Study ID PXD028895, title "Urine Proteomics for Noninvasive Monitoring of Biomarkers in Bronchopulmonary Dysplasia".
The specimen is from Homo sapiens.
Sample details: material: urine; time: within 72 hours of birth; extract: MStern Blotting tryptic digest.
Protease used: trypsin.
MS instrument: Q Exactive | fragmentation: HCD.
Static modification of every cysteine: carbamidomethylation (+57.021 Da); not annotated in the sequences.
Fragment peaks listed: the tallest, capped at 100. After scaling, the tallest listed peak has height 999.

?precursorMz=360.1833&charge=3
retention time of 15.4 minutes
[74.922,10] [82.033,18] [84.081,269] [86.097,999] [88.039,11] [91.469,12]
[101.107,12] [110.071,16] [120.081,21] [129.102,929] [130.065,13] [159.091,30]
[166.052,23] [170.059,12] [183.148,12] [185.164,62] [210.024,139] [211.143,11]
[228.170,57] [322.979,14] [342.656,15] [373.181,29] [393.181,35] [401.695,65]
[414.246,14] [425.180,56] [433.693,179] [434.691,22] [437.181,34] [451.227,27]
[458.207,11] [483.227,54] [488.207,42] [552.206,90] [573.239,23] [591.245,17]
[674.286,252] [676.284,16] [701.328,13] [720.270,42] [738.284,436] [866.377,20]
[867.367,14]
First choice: IVKWDRDM(ox)
Certainty: 0.99
Formula: C47H75N13O14S | Precursor mass error: +0.3 ppm | Share of listed intensity explained: 68% | From protein: Beta-2-microglobulin (B2M, P61769) | Location: 112-119 | Taxon: Homo sapiens | Order not fixed by the main ion series: R6-D7
Fragment matches:
ion	m/z
y1	166.052
y3	437.181
y4	552.206
y5	738.284
y6	866.377
y6^2+	433.693
y7^2+	483.227
y3-CH4SO	373.181
y4-CH4SO	488.207
y5-CH4SO	674.286
y5-H2O	720.270
y6-CH4SO^2+	401.695
y6-NH3^2+	425.180
y7-CH4SO^2+	451.227
a2	185.164
int(VK)	228.170
int(VKW)	414.246
int(WDRD)	573.239
Imm-K-NH3	84.081
Imm-L/I	86.097
Imm-D	88.039
Imm-K	101.107
Imm-W	159.091